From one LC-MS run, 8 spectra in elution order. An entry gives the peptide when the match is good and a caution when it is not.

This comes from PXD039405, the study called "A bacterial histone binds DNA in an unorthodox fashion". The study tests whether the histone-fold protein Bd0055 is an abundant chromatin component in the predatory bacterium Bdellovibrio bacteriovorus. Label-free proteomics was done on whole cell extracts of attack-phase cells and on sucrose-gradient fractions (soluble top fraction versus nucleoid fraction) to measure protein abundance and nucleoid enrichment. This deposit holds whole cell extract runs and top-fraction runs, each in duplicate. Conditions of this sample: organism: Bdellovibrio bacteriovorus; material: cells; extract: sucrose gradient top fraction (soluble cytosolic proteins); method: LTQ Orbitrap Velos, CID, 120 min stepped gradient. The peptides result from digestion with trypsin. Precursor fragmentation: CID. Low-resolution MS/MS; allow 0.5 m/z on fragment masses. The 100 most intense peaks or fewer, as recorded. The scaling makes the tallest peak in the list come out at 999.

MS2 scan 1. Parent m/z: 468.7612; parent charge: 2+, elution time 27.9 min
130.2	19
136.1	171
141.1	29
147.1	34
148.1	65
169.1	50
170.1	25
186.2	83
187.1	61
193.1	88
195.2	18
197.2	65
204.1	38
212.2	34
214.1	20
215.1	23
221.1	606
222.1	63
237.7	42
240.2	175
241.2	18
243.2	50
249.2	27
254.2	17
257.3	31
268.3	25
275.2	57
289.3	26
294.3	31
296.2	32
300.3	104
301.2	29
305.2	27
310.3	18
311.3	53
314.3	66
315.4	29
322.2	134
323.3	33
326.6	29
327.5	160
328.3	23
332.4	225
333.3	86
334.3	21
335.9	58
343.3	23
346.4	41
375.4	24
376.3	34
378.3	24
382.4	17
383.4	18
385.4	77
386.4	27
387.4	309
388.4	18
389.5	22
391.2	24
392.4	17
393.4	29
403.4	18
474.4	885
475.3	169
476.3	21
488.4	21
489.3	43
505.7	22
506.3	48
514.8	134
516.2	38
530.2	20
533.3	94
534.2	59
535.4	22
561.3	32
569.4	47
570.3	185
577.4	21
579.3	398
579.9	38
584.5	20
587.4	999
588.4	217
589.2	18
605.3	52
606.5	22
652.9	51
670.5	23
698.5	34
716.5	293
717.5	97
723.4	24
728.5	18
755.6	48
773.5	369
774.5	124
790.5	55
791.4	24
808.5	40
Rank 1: FDSLAKAGK
Match confidence: 0.70
Peak assignments: 147.1 y1, 186.2 y2-H2O, 204.1 y2, 275.2 y3, 322.2 a3, 474.4 y5, 475.3 y5 isotope, 570.3 y6-NH3, 587.4 y6, 588.4 y6 isotope, 790.5 b8, 791.4 b8 isotope

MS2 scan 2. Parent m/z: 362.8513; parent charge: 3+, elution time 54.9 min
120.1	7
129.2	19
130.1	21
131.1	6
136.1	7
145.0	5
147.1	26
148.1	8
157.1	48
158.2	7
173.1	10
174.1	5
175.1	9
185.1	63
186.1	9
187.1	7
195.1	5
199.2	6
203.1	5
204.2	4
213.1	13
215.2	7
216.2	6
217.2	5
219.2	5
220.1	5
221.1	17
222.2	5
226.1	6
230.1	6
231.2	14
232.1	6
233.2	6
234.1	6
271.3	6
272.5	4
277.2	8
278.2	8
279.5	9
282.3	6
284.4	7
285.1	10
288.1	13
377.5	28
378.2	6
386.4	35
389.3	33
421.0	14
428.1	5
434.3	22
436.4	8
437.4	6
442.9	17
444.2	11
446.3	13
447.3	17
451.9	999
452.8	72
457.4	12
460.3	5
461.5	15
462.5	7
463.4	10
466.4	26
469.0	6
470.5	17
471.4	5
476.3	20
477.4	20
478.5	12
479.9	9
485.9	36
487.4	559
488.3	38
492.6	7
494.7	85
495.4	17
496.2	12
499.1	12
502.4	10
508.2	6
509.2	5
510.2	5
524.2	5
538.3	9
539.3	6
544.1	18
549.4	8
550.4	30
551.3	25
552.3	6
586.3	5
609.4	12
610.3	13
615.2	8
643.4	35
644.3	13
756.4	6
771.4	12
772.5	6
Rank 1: LAMQFHPDK
Match confidence: 0.95
Bonds covered: 5 of 8
Residues whose order the peaks leave open: F5-D8
Peak assignments: 130.1 y1-NH3, 147.1 y1, 157.1 a2, 185.1 b2, 386.4 y6++, 451.9 y7++, 487.4 y8++, 643.4 y5, 644.3 y5 isotope

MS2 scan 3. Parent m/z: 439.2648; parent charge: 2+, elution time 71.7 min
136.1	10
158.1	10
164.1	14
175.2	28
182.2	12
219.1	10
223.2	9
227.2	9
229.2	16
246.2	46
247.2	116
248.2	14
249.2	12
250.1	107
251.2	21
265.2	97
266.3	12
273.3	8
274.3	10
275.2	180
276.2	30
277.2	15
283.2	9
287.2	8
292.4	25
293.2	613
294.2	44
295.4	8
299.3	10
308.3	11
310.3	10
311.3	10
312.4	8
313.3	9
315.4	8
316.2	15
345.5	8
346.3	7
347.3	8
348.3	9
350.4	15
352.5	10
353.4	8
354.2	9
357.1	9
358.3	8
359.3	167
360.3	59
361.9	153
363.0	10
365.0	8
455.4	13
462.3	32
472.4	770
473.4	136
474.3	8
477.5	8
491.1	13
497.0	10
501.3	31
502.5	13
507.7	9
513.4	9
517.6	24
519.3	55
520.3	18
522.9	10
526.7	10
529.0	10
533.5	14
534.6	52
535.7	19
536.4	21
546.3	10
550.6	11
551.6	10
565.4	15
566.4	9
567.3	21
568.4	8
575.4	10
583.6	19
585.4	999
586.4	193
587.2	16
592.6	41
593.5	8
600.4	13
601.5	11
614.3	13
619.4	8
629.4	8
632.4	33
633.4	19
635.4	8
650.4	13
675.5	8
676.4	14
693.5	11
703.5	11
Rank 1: (+42.01)-LHIISPR
Match confidence: 0.80
Peak assignments: 175.2 y1, 265.2 a2, 275.2 b2-H2O, 293.2 b2, 359.3 y3, 360.3 y3 isotope, 361.9 y6++, 472.4 y4, 473.4 y4 isotope, 501.3 b4-H2O, 502.5 b4-H2O isotope, 519.3 b4, 520.3 b4 isotope, 585.4 y5, 586.4 y5 isotope

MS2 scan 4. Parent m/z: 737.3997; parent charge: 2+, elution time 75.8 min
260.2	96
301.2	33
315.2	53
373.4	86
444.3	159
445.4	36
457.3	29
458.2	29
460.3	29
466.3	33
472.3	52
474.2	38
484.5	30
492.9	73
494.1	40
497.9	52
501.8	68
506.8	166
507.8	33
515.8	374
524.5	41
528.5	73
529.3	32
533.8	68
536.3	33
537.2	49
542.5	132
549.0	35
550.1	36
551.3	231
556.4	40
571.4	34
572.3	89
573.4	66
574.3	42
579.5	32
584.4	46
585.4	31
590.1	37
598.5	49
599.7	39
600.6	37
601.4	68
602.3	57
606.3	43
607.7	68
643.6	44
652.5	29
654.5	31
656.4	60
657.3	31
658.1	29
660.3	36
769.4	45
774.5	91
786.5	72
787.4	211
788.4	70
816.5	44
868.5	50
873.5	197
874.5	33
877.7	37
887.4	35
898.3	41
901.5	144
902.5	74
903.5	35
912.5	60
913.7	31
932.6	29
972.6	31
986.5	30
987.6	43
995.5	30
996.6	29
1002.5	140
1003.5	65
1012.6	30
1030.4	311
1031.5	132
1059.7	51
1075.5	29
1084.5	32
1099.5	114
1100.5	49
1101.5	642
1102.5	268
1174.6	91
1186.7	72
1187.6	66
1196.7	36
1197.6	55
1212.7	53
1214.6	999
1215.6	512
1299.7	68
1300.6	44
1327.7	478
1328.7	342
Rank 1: DVTRESVNEALIK
Match confidence: 0.98
Bonds covered: 9 of 12
Residues whose order the peaks leave open: D1-R4
Peak assignments: 260.2 y2, 373.4 y3, 444.3 y4, 445.4 y4 isotope, 472.3 b4, 506.8 b9-H2O++, 515.8 b9++, 551.3 b10++, 601.4 b5, 660.3 a6, 786.5 y7, 787.4 b7, 788.4 b7 isotope, 873.5 y8, 874.5 y8 isotope, 901.5 b8, 902.5 b8 isotope, 1002.5 y9, 1003.5 y9 isotope, 1030.4 b9, 1031.5 b9 isotope, 1084.5 b10-NH3, 1101.5 b10, 1102.5 b10 isotope, 1197.6 b11-NH3, 1214.6 b11, 1215.6 b11 isotope, 1299.7 a12, 1327.7 b12, 1328.7 b12 isotope

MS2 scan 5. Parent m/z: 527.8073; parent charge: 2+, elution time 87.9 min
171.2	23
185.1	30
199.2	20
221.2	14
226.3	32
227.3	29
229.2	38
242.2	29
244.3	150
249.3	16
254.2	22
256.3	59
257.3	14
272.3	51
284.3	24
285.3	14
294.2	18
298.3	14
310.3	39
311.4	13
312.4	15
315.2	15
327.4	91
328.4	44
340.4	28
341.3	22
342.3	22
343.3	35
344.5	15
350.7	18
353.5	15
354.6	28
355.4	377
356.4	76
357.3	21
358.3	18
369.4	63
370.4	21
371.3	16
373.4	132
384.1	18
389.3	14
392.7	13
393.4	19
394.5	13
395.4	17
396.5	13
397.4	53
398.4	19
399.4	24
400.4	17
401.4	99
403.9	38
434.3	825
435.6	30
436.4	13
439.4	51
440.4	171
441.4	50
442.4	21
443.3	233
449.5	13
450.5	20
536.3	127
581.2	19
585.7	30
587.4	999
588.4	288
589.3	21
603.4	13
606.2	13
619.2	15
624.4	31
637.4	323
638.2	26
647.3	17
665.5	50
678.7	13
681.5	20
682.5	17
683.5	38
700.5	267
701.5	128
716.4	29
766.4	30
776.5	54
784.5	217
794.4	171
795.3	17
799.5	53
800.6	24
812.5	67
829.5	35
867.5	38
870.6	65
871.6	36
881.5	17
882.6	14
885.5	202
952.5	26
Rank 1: IAAVIPPMSR
Match confidence: 0.50
Peak assignments: 185.1 b2, 244.3 y2-H2O, 256.3 b3, 327.4 a4, 355.4 b4, 356.4 b4 isotope, 440.4 a5, 587.4 y5, 588.4 y5 isotope, 683.5 y6-NH3, 700.5 y6, 701.5 y6 isotope, 799.5 y7, 800.6 y7 isotope, 870.6 y8, 871.6 y8 isotope

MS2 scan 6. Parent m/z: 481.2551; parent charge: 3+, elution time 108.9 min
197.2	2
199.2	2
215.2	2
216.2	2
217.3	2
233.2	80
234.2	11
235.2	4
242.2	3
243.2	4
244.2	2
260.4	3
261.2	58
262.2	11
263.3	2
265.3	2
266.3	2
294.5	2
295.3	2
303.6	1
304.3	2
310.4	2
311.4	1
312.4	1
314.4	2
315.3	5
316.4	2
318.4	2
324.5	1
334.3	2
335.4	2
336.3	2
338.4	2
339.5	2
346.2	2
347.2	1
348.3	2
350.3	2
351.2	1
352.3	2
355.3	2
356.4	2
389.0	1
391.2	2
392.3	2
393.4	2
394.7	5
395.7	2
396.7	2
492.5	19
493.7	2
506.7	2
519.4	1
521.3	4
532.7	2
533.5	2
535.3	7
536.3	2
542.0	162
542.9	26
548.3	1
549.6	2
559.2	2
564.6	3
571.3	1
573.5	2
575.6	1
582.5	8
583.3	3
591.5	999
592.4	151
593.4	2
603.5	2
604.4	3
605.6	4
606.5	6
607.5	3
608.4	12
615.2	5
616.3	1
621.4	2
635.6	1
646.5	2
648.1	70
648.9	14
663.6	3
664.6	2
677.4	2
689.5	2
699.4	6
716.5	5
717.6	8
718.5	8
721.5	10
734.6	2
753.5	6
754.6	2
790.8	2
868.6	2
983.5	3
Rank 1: INHNELLSYPNK
Match confidence: 0.60
Peak assignments: 261.2 y2, 591.5 b10++

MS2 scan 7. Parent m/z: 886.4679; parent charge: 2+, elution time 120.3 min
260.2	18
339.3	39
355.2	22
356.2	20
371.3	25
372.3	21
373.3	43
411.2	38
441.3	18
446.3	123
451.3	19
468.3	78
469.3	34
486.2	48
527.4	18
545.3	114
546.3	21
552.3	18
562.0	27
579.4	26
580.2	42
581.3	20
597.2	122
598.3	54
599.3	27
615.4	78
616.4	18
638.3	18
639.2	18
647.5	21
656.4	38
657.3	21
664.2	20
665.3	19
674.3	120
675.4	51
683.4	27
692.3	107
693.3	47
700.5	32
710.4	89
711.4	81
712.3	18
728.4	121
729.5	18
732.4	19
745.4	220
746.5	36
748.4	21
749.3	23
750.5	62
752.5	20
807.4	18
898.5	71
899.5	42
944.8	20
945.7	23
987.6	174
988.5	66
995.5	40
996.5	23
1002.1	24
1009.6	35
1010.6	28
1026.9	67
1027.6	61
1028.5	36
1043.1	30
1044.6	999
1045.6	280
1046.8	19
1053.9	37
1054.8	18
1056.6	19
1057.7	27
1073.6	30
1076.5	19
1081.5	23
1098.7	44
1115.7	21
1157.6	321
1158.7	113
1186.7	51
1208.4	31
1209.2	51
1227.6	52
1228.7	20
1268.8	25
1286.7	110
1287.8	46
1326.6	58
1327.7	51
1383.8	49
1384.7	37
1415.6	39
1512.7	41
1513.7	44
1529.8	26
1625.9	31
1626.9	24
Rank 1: no peptide assigned

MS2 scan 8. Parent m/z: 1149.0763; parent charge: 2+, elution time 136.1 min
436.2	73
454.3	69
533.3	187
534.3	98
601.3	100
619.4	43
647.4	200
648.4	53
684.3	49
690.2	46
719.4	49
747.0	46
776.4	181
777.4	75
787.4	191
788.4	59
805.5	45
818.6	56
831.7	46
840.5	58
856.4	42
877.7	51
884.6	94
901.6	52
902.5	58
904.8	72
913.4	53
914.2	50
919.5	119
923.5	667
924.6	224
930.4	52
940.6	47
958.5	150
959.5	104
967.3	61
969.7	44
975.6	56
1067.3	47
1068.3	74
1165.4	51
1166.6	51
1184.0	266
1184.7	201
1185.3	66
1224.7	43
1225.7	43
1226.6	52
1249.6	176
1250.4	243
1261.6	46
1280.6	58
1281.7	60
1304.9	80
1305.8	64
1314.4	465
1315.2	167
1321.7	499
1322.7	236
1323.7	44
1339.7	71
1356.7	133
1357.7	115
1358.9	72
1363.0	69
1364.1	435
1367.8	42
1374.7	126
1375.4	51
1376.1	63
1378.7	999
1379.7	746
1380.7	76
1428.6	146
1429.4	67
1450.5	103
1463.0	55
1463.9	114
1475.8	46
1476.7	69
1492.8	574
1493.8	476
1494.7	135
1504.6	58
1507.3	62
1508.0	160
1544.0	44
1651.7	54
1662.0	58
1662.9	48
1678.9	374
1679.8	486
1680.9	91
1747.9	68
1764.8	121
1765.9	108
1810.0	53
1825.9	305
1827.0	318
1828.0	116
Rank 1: unassigned